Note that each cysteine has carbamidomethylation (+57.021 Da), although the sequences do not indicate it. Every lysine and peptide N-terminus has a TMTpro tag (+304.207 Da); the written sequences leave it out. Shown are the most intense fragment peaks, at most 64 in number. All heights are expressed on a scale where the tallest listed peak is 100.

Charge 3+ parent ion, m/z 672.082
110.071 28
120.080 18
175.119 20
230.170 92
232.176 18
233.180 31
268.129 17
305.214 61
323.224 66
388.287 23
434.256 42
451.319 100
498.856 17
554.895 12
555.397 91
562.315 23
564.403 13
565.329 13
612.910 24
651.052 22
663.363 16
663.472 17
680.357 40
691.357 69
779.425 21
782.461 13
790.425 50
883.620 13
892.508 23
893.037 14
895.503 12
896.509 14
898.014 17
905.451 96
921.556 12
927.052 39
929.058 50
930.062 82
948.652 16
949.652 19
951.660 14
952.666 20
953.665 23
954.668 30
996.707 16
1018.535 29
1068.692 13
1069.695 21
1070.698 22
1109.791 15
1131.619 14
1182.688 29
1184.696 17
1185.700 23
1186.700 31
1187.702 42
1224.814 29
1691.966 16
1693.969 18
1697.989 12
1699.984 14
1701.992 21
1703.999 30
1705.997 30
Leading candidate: EQEVN[Deamidated]ILKK - 99%
PTMs: deamidation on N5; Chemical formula: C72[13C]21H159N15[15N]6O26; Matched intensity: 38%; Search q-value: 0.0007; From protein: Myosin-9 (MYH9, P35579); Position in protein: 1166-1174; Organism: Homo sapiens
Ions assigned:
110.071 28 ?
120.080 18 ?
175.119 20 ?
230.170 92 ?
232.176 18 ?
233.180 31 ?
268.129 17 ?
305.214 61 intact tag
323.224 66 ?
388.287 23 ?
434.256 42 b1
451.319 100 y1
498.856 17 y3²⁺
554.895 12 ?
555.397 91 y4²⁺
562.315 23 b2
564.403 13 ?
565.329 13 ?
612.910 24 y5²⁺
651.052 22 ?
663.363 16 a3
663.472 17 ?
680.357 40 ?
691.357 69 b3
779.425 21 ?
782.461 13 b8²⁺
790.425 50 b4
883.620 13 y2
892.508 23 ?
893.037 14 ?
895.503 12 ?
896.509 14 ?
898.014 17 ?
905.451 96 b5
921.556 12 ?
927.052 39 ?
929.058 50 ?
930.062 82 ?
948.652 16 ?
949.652 19 ?
951.660 14 ?
952.666 20 ?
953.665 23 ?
954.668 30 ?
996.707 16 y3
1018.535 29 b6
1068.692 13 ?
1069.695 21 ?
1070.698 22 ?
1109.791 15 y4
1131.619 14 b7
1182.688 29 ?
1184.696 17 ?
1185.700 23 ?
1186.700 31 ?
1187.702 42 ?
1224.814 29 y5
1691.966 16 ?
1693.969 18 ?
1697.989 12 ?
1699.984 14 ?
1701.992 21 ?
1703.999 30 ?
1705.997 30 ?

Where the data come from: Source species: Homo sapiens. Proteins were digested with trypsin. Acquisition details: instrument Orbitrap Exploris 480, fragmentation HCD.